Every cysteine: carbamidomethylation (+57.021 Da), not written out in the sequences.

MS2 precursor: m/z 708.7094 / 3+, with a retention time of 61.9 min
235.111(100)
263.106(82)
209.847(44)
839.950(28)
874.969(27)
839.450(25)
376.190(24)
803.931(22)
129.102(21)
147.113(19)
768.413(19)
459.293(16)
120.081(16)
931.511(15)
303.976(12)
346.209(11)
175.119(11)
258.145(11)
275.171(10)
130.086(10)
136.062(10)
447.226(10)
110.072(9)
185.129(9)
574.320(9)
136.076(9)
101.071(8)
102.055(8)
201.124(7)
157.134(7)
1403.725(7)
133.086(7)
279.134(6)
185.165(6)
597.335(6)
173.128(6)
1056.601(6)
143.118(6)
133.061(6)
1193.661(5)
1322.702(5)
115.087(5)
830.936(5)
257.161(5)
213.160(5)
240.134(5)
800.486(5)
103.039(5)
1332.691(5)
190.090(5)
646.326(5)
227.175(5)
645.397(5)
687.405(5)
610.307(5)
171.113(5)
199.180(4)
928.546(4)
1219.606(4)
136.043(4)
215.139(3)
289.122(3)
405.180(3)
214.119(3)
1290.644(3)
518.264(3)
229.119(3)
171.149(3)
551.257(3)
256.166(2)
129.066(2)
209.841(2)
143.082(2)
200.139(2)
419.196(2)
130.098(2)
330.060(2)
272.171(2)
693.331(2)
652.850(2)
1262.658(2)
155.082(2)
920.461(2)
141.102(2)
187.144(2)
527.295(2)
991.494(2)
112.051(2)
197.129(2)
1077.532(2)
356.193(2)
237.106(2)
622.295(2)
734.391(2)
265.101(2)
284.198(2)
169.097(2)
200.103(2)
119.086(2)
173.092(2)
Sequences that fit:
#1 M(diox)VLAAAGGVEHQQLLDLAQK (0.85)
PTMs: dioxidation on M1
Elemental formula: C91H154N26O30S
Intensity explained: 71%
Cleavages seen: 17 of 19
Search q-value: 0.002
Taxon: Mus musculus
Precursor neutral mass: 2123.106 Da
Order taken from the database: M1-V2, G8-V9
Fragment ions:
| m/z | ion |
|---|---|
| 235.111 | a2 |
| 263.106 | b2 |
| 839.950 | y16++ isotope |
| 874.969 | y17++ |
| 839.450 | y16++ |
| 376.190 | b3 |
| 803.931 | y15++ |
| 129.102 | y1-H2O |
| 147.113 | y1 |
| 768.413 | y14++ |
| 459.293 | y4 |
| 931.511 | y18++ |
| 346.209 | y3 |
| 258.145 | y2-NH3 |
| 275.171 | y2 |
| 130.086 | y1-NH3 |
| 447.226 | b4 |
| 110.072 | imm. H |
| 185.129 | int(LA) |
| 574.320 | y5 |
| 101.071 | imm. Q |
| 102.055 | imm. E |
| 201.124 | int(VE-CO) |
| 157.134 | int(LA-CO) |
| 185.165 | int(VL-CO) |
| 597.335 | y10++ |
| 1056.601 | y9 |
| 1193.661 | y10 |
| 1322.702 | y11 |
| 115.087 | int(AA-CO) |
| 830.936 | y16-NH3++ |
| 257.161 | y2-H2O |
| 213.160 | int(VL) |
| 800.486 | y7 |
| 646.326 | b7 |
| 227.175 | int(LL) |
| 687.405 | y6 |
| 199.180 | int(LL-CO) |
| 928.546 | y8 |
| 136.043 | a1 |
| 214.119 | int(AAA) |
| 518.264 | b5 |
| 229.119 | int(VE) |
| 256.166 | int(LAA) |
| 129.066 | int(AG) |
| 143.082 | int(AA) |
| 652.850 | y11-H2O++ |
| 284.198 | int(VLA) |
| 200.103 | int(AQ) |

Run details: The analysed material came from Mus musculus. Recorded for this sample: material: brain hemisphere dissociated cells; genotype: wild type (R6/2 littermate); treatment: not cross-linked; extract: oligo(dT) pull-down of RNA-bound peptides; method: Q Exactive HF, C18 nanoLC, DDA. The peptides result from digestion with trypsin. The peptide ions were fragmented by HCD.